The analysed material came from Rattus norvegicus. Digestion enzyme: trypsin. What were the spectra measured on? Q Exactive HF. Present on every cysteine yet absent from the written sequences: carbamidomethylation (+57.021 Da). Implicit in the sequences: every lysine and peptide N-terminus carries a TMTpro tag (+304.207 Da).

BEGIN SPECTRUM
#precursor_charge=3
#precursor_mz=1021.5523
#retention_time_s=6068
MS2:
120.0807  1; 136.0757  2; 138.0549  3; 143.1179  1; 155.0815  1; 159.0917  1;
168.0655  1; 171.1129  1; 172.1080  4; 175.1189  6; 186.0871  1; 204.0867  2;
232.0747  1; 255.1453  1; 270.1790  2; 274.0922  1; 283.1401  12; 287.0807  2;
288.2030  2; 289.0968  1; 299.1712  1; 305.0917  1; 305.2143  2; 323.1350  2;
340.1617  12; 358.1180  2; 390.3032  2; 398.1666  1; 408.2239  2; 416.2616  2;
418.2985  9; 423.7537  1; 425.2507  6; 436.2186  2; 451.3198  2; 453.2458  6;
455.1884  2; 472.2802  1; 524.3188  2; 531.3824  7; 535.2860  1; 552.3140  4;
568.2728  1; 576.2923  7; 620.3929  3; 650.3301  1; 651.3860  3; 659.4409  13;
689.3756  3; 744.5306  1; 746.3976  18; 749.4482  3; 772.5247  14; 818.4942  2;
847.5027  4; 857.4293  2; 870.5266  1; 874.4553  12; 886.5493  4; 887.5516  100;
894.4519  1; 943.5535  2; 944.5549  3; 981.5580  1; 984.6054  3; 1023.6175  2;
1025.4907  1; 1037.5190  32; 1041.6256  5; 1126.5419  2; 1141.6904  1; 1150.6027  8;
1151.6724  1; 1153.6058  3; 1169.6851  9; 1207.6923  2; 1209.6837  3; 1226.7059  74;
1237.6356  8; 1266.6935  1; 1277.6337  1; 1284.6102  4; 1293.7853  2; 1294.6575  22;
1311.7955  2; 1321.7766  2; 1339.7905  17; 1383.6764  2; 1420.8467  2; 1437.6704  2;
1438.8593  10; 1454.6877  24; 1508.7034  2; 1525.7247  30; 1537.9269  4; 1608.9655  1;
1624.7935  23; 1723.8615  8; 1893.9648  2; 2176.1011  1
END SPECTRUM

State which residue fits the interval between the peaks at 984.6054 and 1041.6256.
Observed 57.0202, residue mass 57.0215, matched to glycine (G).

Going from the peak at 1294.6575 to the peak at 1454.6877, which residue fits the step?
The peaks are 160.0302 apart, matching cysteine (C) with carbamidomethylation with residue mass 160.0306.

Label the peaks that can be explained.
175.1189 (y1+), 288.2030 (y2+), 416.2616 (y3+), 576.2923 (y4+), 689.3756 (y5+), 746.3976 (y6+), 874.4553 (y7+), 1037.5190 (y8+), 1150.6027 (y9+), 1237.6356 (y10+), 1294.6575 (y11+), 1454.6877 (y12+), 1525.7247 (y13+), 1624.7935 (y14+), 1723.8615 (y15+), 1893.9648 (y17+), 2176.1011 (y20+), 418.2985 (b1+), 531.3824 (b2+), 659.4409 (b3+), 772.5247 (b4+), 887.5516 (b5+), 984.6054 (b6+), 1041.6256 (b7+), 1169.6851 (b8+), 1226.7059 (b9+), 1339.7905 (b10+), 1438.8593 (b11+), 1537.9269 (b12+), 1608.9655 (b13+), 857.4293 (y7-NH3+), 1277.6337 (y11-NH3+), 1437.6704 (y12-NH3+), 1508.7034 (y13-NH3+), 870.5266 (b5-NH3+), 1023.6175 (b7-H2O+), 1151.6724 (b8-H2O+), 1209.6837 (b9-NH3+), 1321.7766 (b10-H2O+), 1420.8467 (b11-H2O+), 390.3032 (a1+), 744.5306 (a4+), 1141.6904 (a8+), 1311.7955 (a10+), 143.1179 (internal GL-CO), 155.0815 (internal PG), 171.1129 (internal GL), 186.0871 (internal GQ), 232.0747 (internal AC), 270.1790 (internal GLV), 283.1401 (internal PGQ), 287.0807 (internal CGS-H2O), 289.0968 (internal CQ), 299.1712 (internal QGL), 305.0917 (internal CGS), 340.1617 (internal PGQG), 398.1666 (internal DPGQ), 453.2458 (internal PGQGL), 552.3140 (internal PGQGLV), 136.0757 (Y immonium), 305.2143 (cleaved tag)

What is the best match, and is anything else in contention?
{"ILQLDPGQGLVVACGSIYQGLCQLR": "secure"}

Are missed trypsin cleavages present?
None present.

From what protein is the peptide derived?
Plexin-D1 (Plxnd1, D4AA77), residues 200 to 224.

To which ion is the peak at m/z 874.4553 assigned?
Ion y7+ is the peak at m/z 874.4553: the last 7 residues (QGLCQLR), charge 1+.